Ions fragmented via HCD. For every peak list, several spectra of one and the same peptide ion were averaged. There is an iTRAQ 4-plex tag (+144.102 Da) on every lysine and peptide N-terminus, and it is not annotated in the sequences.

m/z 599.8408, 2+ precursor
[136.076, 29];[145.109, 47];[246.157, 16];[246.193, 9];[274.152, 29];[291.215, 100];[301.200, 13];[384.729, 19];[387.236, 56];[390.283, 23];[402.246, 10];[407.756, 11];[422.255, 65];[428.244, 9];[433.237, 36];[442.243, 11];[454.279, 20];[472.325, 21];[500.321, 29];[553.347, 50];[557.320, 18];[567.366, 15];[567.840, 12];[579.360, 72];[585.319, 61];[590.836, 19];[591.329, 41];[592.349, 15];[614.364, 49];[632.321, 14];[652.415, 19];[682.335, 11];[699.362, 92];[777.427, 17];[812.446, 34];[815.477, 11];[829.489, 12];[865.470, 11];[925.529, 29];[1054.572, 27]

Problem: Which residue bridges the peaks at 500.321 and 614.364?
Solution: Delta = 114.043; match: asparagine (N) (residue mass 114.043).

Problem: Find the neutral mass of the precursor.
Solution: The calculation (m/z − 1.00728) × 2 returns 1197.667 Da.

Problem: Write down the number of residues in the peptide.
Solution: Residues: 7.

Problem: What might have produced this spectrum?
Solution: ELINYMK
ID confidence: 0.99
Alternatives: none

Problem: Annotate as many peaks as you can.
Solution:
291.22 y1
422.26 y2
585.32 y3
699.36 y4
812.45 y5
925.53 y6
274.15 b1
387.24 b2
500.32 b3
614.36 b4
777.43 b5
682.34 y4-NH3
246.16 a1
472.33 a3
590.84 p-H2O(2+)
591.33 p-NH3(2+)
136.08 Imm-Y
145.11 tag ion